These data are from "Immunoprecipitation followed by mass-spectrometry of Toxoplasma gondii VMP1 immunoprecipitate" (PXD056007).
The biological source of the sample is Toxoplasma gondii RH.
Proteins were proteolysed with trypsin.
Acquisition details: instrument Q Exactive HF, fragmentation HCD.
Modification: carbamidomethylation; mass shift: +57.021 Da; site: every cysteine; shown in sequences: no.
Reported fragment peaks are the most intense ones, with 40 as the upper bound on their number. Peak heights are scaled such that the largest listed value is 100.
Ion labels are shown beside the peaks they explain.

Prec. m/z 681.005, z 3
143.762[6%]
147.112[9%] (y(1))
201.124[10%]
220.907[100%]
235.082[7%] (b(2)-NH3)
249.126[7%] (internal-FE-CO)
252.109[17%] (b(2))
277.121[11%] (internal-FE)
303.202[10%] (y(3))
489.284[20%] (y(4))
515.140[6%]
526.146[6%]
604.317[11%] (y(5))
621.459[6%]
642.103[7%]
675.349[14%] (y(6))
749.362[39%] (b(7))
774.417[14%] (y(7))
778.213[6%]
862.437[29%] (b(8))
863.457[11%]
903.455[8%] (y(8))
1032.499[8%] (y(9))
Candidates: {"NHPTLDAIFEEVADWGVK": "99%"}
Elemental formula: C93H137N23O29
Bond coverage: 11 of 17
Stretches of unproven order: N1-H2, P3-A7, G16-V17